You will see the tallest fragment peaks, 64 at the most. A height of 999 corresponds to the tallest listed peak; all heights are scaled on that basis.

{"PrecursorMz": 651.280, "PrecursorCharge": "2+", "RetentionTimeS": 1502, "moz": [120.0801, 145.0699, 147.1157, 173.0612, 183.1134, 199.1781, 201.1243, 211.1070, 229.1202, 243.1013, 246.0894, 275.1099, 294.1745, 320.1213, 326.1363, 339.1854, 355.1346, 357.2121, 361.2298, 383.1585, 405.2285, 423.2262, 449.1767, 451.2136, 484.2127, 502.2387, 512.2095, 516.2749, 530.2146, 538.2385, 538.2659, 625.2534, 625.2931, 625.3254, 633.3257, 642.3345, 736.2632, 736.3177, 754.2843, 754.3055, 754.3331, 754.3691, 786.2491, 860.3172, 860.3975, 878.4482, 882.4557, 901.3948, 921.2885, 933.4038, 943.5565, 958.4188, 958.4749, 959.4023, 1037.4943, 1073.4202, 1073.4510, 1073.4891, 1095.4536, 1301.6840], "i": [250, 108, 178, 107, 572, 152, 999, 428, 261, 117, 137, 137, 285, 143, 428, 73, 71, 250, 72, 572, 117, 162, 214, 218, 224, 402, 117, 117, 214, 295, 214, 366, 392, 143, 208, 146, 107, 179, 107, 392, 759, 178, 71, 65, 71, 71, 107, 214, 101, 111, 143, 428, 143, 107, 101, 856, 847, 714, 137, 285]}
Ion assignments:
mz,ion
147.1157,y1 +K
423.2262,y3 +EF
538.2659,y4 +D
625.2931,y5 +S
754.3331,y6 +E
901.3948,y7 +F
958.4188,y8 +G
1073.4510,y9 +D
229.1202,b2 +EV
736.3177,y6-H2O
211.1070,b2-H2O
326.1363,b3-H2O
383.1585,b4-H2O
201.1243,a2
120.0801,immonium F
First choice: EVDGFESDEFK (secure, 99%)
Mods: none; Elemental formula: C57H80N12O23; Monoisotopic mass: 1300.5459 Da; Matched intensity: 42%; Bonds covered: 8 of 10; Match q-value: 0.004

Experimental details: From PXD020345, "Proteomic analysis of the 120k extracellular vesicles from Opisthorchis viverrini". Sampled organism(s): Opisthorchis viverrini. The study characterises the proteome of purified 120k extracellular vesicles secreted by adult Opisthorchis viverrini liver flukes. The vesicles were split by sequential extraction into surface peptides released by trypsin shaving, intravesicular cargo proteins and membrane proteins. Cargo and membrane proteins were each run on a gel and cut into five slices. The sample: material: 120k extracellular vesicles from adult worm excretory/secretory products; medium: RPMI 1640 with 1% glucose; extract: surface peptides (trypsin shaving). The digest was prepared with trypsin. Measured on TripleTOF 6600.